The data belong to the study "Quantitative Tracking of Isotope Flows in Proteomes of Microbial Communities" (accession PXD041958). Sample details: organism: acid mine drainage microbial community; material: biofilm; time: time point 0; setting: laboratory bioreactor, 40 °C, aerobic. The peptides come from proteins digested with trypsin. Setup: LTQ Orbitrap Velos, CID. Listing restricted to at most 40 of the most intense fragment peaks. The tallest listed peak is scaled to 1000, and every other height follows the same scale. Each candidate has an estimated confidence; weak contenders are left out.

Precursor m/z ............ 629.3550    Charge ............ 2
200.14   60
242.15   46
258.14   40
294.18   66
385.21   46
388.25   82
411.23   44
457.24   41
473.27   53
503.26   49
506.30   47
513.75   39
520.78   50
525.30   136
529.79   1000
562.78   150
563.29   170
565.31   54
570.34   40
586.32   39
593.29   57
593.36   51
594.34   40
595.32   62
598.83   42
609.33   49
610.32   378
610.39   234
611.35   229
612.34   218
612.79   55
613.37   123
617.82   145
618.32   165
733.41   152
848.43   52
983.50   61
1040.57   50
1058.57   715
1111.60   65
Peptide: AKPLDEETVKK - 99%
Formula: C55H96N14O19 | Theoretical neutral mass: 1256.6976 Da | Precursor error: -1.7 ppm | Cleavages seen: 5 of 10 | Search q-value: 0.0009 | Neutral mass: 1256.695 Da
Matched peaks:
200.14   60 = b2
242.15   46 = n/a
258.14   40 = n/a
294.18   66 = n/a
385.21   46 = n/a
388.25   82 = n/a
411.23   44 = n/a
457.24   41 = n/a
473.27   53 = n/a
503.26   49 = n/a
506.30   47 = n/a
513.75   39 = n/a
520.78   50 = y9-H2O++
525.30   136 = b5
529.79   1000 = y9++
562.78   150 = n/a
563.29   170 = n/a
565.31   54 = n/a
570.34   40 = n/a
586.32   39 = n/a
593.29   57 = n/a
593.36   51 = n/a
594.34   40 = n/a
595.32   62 = n/a
598.83   42 = n/a
609.33   49 = n/a
610.32   378 = n/a
610.39   234 = n/a
611.35   229 = n/a
612.34   218 = n/a
612.79   55 = n/a
613.37   123 = n/a
617.82   145 = n/a
618.32   165 = n/a
733.41   152 = y6
848.43   52 = y7
983.50   61 = b9
1040.57   50 = n/a
1058.57   715 = y9
1111.60   65 = b10